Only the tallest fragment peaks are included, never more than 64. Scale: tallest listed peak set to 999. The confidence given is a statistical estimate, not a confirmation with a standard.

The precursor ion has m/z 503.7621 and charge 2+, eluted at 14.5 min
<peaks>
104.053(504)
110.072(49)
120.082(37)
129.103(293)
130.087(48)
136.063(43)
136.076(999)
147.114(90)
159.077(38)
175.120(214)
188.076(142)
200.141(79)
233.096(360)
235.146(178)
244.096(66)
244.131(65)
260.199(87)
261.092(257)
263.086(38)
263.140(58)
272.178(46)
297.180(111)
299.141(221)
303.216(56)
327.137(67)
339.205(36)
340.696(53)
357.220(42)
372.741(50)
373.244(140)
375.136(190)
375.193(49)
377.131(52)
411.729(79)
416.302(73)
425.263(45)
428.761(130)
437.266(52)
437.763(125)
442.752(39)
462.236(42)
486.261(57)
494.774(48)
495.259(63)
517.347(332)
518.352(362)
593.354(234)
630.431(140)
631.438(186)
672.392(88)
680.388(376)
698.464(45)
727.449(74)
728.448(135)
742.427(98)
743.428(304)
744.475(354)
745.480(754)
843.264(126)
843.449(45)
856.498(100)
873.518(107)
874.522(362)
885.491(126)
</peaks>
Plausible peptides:
1. YYSPAIHR (confidence 95%)
PTMs: none
Formula: C47H67N13O12
Mass error: +6.4 ppm
Explained intensity: 25%
Bond coverage: 5 of 7
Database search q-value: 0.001
Labelled peaks:
ion	m/z
imm. H	110.072
imm. Y	136.076
y1	175.120
y5++	297.180
a2	299.141
b2	327.137
y6++	340.696
y3	425.263
y5	593.354
y6	680.388
y7	843.449
Looks chimeric with: MENLTIKR [z=2] - b2 261.092, y2 303.216, b3 375.136, y3 416.302, y4 517.347, y5 630.431, y6 744.475, y7 873.518

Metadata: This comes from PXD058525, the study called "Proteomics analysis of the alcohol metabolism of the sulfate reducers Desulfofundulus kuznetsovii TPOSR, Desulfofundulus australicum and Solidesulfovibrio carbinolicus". Peptides were generated by digestion with trypsin. Setup: Orbitrap Exploris 480, HCD.